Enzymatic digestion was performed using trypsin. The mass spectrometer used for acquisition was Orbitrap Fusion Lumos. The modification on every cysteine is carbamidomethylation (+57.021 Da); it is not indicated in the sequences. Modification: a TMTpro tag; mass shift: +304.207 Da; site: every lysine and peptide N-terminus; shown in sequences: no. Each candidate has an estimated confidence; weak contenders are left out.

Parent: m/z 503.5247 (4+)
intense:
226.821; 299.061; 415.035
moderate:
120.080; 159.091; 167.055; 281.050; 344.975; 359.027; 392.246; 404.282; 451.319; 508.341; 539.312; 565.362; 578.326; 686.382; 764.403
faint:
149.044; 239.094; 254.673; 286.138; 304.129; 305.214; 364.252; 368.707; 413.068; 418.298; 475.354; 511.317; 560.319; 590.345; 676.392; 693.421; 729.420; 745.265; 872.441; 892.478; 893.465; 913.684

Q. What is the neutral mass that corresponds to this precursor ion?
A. It comes to 2010.070 Da, via (m/z − 1.00728) × 4.

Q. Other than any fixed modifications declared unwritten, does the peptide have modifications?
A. None.

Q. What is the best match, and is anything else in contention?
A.
- SFFEGVEFAQGGK, near certain, 99%

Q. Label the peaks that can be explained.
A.
120.080: imm. F
539.312: b2
565.362: y3
392.246: b1
686.382: b3
451.319: y1
508.341: y2
872.441: b5
676.392: y4-NH3
305.214: whole tag
286.138: internal EGV
364.252: a1
511.317: a2
693.421: y4
254.673: y2++

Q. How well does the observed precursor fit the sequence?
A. The calculated m/z is 503.5250, so the error is -0.5 ppm.